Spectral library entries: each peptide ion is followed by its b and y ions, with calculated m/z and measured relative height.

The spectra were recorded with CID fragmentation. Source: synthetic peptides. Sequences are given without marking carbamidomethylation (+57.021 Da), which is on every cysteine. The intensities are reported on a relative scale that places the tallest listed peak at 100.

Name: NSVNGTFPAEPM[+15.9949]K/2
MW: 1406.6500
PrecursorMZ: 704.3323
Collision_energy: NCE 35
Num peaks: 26
202.082 1 b(2)
294.148 6 y(2)
301.151 18 b(3)
391.201 70 y(3)
415.194 9 b(4)
418.205 1 y(7)^2
468.728 12 y(8)^2
472.215 3 b(5)
497.239 3 y(9)^2
520.244 13 y(4)
554.261 6 y(10)^2
573.263 9 b(6)
591.281 7 y(5)
603.795 19 y(11)^2
647.311 9 y(12)^2
688.333 100 y(6)
720.331 7 b(7)
817.384 3 b(8)
835.402 43 y(7)
888.421 6 b(9)
936.450 10 y(8)
993.471 28 y(9)
1017.464 43 b(10)
1107.514 66 y(10)
1206.582 3 y(11)
1261.552 6 b(12)

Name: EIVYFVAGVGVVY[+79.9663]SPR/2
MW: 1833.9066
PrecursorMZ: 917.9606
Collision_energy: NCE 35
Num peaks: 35
272.172 1 y(2)
342.202 1 b(3)
359.204 15 y(3)
478.734 2 y(8)^2
505.266 2 b(4)
507.244 1 y(9)^2
542.763 13 y(10)^2
592.297 3 y(11)^2
602.233 31 y(4)
652.334 5 b(5)
665.831 2 y(12)^2
701.302 40 y(5)
747.363 13 y(13)^2
751.403 13 b(6)
796.897 9 y(14)^2
800.370 26 y(6)
822.440 28 b(7)
853.439 24 y(15)^2
857.392 100 y(7)
879.461 29 b(8)
956.460 13 y(8)
978.529 63 b(9)
1013.482 51 y(9)
1035.551 18 b(10)
1084.519 27 y(10)
1134.619 31 b(11)
1183.587 11 y(11)
1233.688 16 b(12)
1330.656 5 y(12)
1476.717 18 b(13)
1493.719 5 y(13)
1563.750 4 b(14)
1592.787 4 y(14)
1660.802 4 b(15)
1705.871 2 y(15)

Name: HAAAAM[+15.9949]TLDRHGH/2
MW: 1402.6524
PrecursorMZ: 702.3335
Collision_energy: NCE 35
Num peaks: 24
209.103 2 b(2)
213.098 2 y(2)
280.140 1 b(3)
351.178 2 b(4)
422.215 3 b(5)
506.258 14 y(4)
569.250 1 b(6)
596.288 2 b(11)^2
598.285 6 y(11)^2
621.285 4 y(5)
624.799 18 b(12)^2
633.804 43 y(12)^2
670.298 100 b(7)
734.369 3 y(6)
783.382 2 b(8)
835.417 4 y(7)
898.409 11 b(9)
982.452 2 y(8)
1053.489 2 y(9)
1054.510 4 b(10)
1124.527 4 y(10)
1191.569 2 b(11)
1195.564 8 y(11)
1248.590 1 b(12)

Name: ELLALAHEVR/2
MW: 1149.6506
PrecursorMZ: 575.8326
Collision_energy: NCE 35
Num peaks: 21
175.119 5 y(1)
243.134 13 b(2)
274.187 26 y(2)
306.167 2 y(5)^2
356.218 9 b(3)
362.709 9 y(6)^2
398.227 20 y(7)^2
403.230 15 y(3)
427.255 15 b(4)
439.243 2 b(8)^2
454.769 55 y(8)^2
488.777 2 b(9)^2
511.311 14 y(9)^2
540.289 61 y(4)
611.326 100 y(5)
724.410 56 y(6)
748.435 7 b(7)
795.447 45 y(7)
877.478 21 b(8)
908.531 17 y(8)
976.546 9 b(9)

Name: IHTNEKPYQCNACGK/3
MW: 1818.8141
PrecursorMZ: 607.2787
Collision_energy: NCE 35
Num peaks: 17
251.150 20 b(2)
352.198 1 b(3)
364.165 1 y(3)
549.245 10 y(5)
556.280 1 b(9)^2
595.283 24 b(5)
613.276 2 y(10)^2
677.798 3 y(11)^2
709.276 4 y(6)
723.378 1 b(6)
734.819 19 y(12)^2
785.343 100 y(13)^2
808.851 1 b(13)^2
820.431 1 b(7)
837.334 5 y(7)
853.872 1 y(14)^2
1097.450 6 y(9)

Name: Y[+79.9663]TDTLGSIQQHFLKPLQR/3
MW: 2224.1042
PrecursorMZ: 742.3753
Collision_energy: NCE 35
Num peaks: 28
321.208 1 y(5)^2
345.085 5 b(2)
451.285 2 y(7)^2
460.112 1 b(3)
513.314 10 y(4)
519.814 3 y(8)^2
561.159 10 b(4)
583.843 4 y(9)^2
641.409 5 y(5)
647.873 12 y(10)^2
662.782 1 b(11)^2
674.243 7 b(5)
704.415 15 y(11)^2
731.265 8 b(6)
747.931 2 y(12)^2
754.493 2 y(6)
776.441 100 y(13)^2
818.297 2 b(7)
832.983 21 y(14)^2
856.906 1 b(14)^2
883.507 18 y(15)^2
901.562 2 y(7)
905.432 1 b(15)^2
931.381 1 b(8)
941.021 14 y(16)^2
991.545 3 y(17)^2
1026.004 4 b(17)^2
1038.621 2 y(8)

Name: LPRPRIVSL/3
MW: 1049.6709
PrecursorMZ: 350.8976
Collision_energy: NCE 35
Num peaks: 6
132.102 6 y(1)
219.134 5 y(2)
342.724 1 y(6)^2
416.779 17 b(7)^2
460.295 100 b(8)^2
469.301 22 y(8)^2

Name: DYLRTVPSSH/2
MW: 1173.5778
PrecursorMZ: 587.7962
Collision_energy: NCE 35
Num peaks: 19
243.109 9 y(2)
279.098 2 b(2)
330.141 5 y(3)
392.182 2 b(3)
423.229 2 b(7)^2
427.194 67 y(4)
448.751 6 y(8)^2
510.261 1 b(9)^2
526.262 4 y(5)
530.283 39 y(9)^2
548.283 7 b(4)
627.310 3 y(6)
649.330 6 b(5)
748.399 100 b(6)
783.411 4 y(7)
845.452 7 b(7)
896.495 4 y(8)
932.484 23 b(8)
1019.516 64 b(9)

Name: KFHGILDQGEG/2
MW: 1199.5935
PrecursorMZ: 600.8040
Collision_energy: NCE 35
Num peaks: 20
262.103 2 y(3)
276.171 6 b(2)
390.162 10 y(4)
406.227 6 b(7)^2
413.230 15 b(3)
470.251 12 b(4)
498.767 10 b(9)^2
505.189 8 y(5)
536.757 4 y(10)^2
563.288 100 b(10)^2
583.335 39 b(5)
618.273 12 y(6)
696.419 23 b(6)
731.357 2 y(7)
788.378 13 y(8)
811.446 36 b(7)
925.437 12 y(9)
939.505 11 b(8)
996.526 7 b(9)
1072.506 3 y(10)

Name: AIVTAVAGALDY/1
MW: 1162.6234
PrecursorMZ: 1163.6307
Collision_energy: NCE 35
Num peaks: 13
456.282 4 b(5)
538.251 1 y(5)
555.350 14 b(6)
609.288 7 y(6)
626.387 15 b(7)
683.409 18 b(8)
708.356 7 y(7)
754.446 100 b(9)
779.393 3 y(8)
867.530 99 b(10)
880.441 5 y(9)
979.509 2 y(10)
982.557 51 b(11)

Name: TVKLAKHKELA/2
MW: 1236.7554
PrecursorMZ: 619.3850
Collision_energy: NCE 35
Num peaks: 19
389.750 2 b(7)^2
398.737 2 y(7)^2
442.302 18 b(4)
453.798 7 b(8)^2
455.279 2 y(8)^2
460.277 7 y(4)
513.340 8 b(5)
518.319 40 b(9)^2
519.327 44 y(9)^2
574.861 100 b(10)^2
597.336 49 y(5)
641.434 11 b(6)
725.430 5 y(6)
778.493 1 b(7)
796.468 19 y(7)
906.588 11 b(8)
909.552 16 y(8)
1035.631 1 b(9)
1037.647 7 y(9)